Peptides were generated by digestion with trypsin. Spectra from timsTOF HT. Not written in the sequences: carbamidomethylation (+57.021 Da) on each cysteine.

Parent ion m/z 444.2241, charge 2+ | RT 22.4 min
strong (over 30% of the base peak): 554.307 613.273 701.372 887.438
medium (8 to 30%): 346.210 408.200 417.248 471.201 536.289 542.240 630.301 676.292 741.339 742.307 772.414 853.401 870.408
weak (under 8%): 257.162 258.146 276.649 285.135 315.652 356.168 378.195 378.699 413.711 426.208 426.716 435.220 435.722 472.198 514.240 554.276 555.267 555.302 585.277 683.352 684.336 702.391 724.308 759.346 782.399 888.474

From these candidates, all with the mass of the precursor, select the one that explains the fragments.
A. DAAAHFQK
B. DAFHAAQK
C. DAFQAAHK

Option B, DAFHAAQK.

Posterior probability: 99%
Assigned peaks:
* 346.210 = y3
* 417.248 = y4
* 554.307 = y5
* 701.372 = y6
* 772.414 = y7
* 471.201 = b4
* 542.240 = b5
* 613.273 = b6
* 741.339 = b7
* 257.162 = y2-H2O
* 258.146 = y2-NH3
* 378.195 = y7-NH3²⁺
* 724.308 = b7-NH3
* 514.240 = a5
* 585.277 = a6
* 435.220 = precursor-H2O²⁺
* 887.438 = precursor
* 285.135 = int. FH
* 408.200 = int. HAAQ
* 435.722 = precursor-H2O²⁺ M+1